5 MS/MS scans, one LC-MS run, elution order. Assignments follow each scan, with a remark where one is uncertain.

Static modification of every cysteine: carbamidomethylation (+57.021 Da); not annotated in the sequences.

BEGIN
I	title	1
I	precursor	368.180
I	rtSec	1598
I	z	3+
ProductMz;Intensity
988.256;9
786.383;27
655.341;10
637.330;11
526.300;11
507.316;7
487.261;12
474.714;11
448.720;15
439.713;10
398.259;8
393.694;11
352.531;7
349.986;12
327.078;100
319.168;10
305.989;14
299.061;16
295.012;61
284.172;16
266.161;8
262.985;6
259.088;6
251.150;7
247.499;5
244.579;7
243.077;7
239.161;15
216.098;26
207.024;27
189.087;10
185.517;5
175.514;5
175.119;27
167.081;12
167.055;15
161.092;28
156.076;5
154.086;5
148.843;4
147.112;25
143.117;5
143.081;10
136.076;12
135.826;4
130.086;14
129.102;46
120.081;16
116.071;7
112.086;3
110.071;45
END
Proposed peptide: TSQMQ[Deamidated]ELHK (confidence 90%)
Theoretical neutral mass: 1101.5125 Da | Residues the ladder does not order: T1-S2, E6-L7
Assigned peaks: [(110.071, "imm(H)"), (129.102, "y1-H2O"), (130.086, "y1-NH3"), (147.112, "y1"), (161.092, "a2"), (189.087, "b2"), (266.161, "y2-H2O"), (284.172, "y2"), (319.168, "y5-H2O^2"), (393.694, "y6^2"), (448.720, "y7-H2O^2"), (526.300, "y4"), (637.330, "y5-H2O"), (655.341, "y5"), (786.383, "y6")]

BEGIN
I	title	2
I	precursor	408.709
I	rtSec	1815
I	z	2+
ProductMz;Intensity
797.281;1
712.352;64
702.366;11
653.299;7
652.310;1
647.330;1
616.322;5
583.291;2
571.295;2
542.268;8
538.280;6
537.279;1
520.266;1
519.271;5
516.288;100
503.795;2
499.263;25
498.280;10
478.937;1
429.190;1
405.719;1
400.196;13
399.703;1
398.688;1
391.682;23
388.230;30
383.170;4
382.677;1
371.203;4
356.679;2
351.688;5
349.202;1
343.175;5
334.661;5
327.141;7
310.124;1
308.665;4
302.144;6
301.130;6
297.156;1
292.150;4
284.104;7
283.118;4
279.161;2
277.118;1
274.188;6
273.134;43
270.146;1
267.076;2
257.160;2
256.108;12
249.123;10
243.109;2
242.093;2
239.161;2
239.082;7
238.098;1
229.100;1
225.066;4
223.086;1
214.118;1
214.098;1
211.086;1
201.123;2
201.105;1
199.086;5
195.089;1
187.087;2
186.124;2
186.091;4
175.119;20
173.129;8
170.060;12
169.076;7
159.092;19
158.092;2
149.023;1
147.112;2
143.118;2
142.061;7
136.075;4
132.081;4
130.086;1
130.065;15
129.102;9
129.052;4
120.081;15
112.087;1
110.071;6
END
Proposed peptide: NWQNVR (confidence 98%)
Theoretical neutral mass: 815.4038 Da | Residues the ladder does not order: none
Assigned peaks: [(112.087, "imm(R-NH3)"), (158.092, "y1-NH3"), (159.092, "imm(W)"), (175.119, "y1"), (186.124, "internal NV-CO"), (214.118, "internal NV"), (243.109, "internal QN"), (257.160, "y2-NH3"), (273.134, "a2"), (274.188, "y2"), (283.118, "b2-H2O"), (284.104, "b2-NH3"), (301.130, "b2"), (343.175, "y5-NH3^2"), (351.688, "y5^2"), (371.203, "y3-NH3"), (388.230, "y3"), (399.703, "parent-H2O^2"), (400.196, "parent-NH3^2"), (429.190, "b3"), (498.280, "y4-H2O"), (499.263, "y4-NH3"), (516.288, "y4"), (702.366, "y5")]

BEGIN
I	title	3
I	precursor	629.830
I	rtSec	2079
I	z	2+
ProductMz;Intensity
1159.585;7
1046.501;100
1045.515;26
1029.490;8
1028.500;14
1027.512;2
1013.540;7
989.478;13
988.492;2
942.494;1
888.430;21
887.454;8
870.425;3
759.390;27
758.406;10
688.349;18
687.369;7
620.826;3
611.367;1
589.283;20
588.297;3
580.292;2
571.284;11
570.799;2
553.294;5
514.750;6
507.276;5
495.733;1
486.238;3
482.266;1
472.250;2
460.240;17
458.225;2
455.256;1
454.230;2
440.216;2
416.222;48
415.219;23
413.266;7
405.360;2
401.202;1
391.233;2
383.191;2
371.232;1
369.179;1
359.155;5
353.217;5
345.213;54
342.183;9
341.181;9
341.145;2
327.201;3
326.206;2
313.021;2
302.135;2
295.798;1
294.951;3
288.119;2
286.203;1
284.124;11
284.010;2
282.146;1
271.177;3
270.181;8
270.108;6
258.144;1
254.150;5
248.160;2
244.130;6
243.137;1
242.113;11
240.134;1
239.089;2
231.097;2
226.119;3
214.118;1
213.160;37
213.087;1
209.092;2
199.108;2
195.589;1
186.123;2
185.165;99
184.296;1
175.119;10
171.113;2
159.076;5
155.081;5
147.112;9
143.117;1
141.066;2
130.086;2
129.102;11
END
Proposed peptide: VLGTEAVQ[Deamidated]DPTK (confidence 99%)
Theoretical neutral mass: 1257.6452 Da | Residues the ladder does not order: none
Assigned peaks: [(129.102, "y1-H2O"), (130.086, "y1-NH3"), (141.066, "internal GT-H2O"), (143.117, "internal LG-CO"), (147.112, "y1"), (159.076, "internal GT"), (171.113, "internal LG"), (185.165, "a2"), (199.108, "internal PT"), (213.087, "internal DP"), (213.160, "b2"), (231.097, "internal TE"), (248.160, "y2"), (270.108, "internal GTE-H2O"), (270.181, "b3"), (284.124, "internal TEA-H2O"), (288.119, "internal GTE"), (302.135, "internal TEA"), (327.201, "y3-H2O"), (345.213, "y3"), (353.217, "b4-H2O"), (359.155, "internal GTEA"), (371.232, "b4"), (401.202, "internal LGTE"), (460.240, "y4"), (482.266, "b5-H2O"), (486.238, "y9-H2O^2"), (514.750, "y10-H2O^2"), (553.294, "b6-H2O"), (571.284, "y11-H2O^2"), (580.292, "y11^2"), (589.283, "y5"), (620.826, "parent-H2O^2"), (688.349, "y6"), (759.390, "y7"), (870.425, "y8-H2O"), (888.430, "y8"), (989.478, "y9"), (1046.501, "y10"), (1159.585, "y11")]

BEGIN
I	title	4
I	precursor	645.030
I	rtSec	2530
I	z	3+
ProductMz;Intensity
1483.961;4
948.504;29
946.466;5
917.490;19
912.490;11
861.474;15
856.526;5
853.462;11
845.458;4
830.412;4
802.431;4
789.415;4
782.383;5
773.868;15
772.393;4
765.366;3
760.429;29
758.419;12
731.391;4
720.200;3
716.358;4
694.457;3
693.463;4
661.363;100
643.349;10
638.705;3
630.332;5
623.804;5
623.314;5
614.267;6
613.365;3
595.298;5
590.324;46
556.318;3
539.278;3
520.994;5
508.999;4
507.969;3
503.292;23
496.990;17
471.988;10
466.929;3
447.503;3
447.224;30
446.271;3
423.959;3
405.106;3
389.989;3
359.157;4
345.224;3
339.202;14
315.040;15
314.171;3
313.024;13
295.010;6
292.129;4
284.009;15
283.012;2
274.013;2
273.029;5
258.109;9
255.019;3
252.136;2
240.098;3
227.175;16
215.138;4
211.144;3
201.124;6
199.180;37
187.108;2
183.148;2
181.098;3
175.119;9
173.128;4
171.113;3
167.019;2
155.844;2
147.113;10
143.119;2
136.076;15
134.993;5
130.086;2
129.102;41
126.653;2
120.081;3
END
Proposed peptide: IIKPLQYQ[Deamidated]STVASGTVAR (confidence 55%); or IIKPLQYQSTVASGTVAR as its M+1 isotope (confidence 40%)
Deamidation and a 13C precursor both add about 1 Da.
Assigned peaks (best match): [(136.076, "imm(Y)"), (143.119, "internal VA-CO"), (171.113, "internal VA"), (173.128, "internal TV-CO"), (175.119, "y1"), (183.148, "internal PL-CO"), (199.180, "a2"), (201.124, "internal TV"), (211.144, "internal PL"), (227.175, "b2"), (292.129, "internal QY"), (339.202, "internal PLQ"), (345.224, "y3"), (446.271, "y4"), (503.292, "y5"), (539.278, "y11^2"), (590.324, "y6"), (643.349, "y7-H2O"), (661.363, "y7"), (693.463, "b6"), (760.429, "y8"), (856.526, "b7"), (861.474, "y9"), (948.504, "y10")]

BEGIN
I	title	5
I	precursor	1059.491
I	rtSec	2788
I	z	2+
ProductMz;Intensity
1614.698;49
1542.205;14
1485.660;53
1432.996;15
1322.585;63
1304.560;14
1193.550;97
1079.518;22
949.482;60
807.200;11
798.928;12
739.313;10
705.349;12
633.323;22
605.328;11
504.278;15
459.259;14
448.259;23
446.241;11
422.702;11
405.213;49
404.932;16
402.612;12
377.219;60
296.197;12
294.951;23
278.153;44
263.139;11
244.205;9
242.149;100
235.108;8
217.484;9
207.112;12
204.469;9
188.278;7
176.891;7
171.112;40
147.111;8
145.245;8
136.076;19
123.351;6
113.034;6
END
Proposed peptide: GLAYVEYEN[Deamidated]ESQASQAVMK (confidence 85%); or GLAYVEYENESQ[Deamidated]ASQAVMK (confidence 5%); or GLAYVEYENESQASQ[Deamidated]AVMK (confidence 5%)
The doubt is over which residue is modified.
Theoretical neutral mass: 2116.9623 Da | Residues the ladder does not order: G1-L2, N9-E10, S11-Q15
Assigned peaks (best match): [(136.076, "imm(Y)"), (147.111, "y1"), (171.112, "b2"), (207.112, "internal AY-CO"), (235.108, "internal AY"), (242.149, "b3"), (263.139, "internal YV"), (278.153, "y2"), (377.219, "y3"), (405.213, "b4"), (448.259, "y4"), (504.278, "b5"), (605.328, "a6"), (633.323, "b6"), (949.482, "y9"), (1193.550, "y11"), (1304.560, "y12-H2O"), (1322.585, "y12"), (1485.660, "y13"), (1614.698, "y14")]

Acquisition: The sample is from Homo sapiens. The sample was digested using trypsin. For these spectra the fragmentation method was HCD.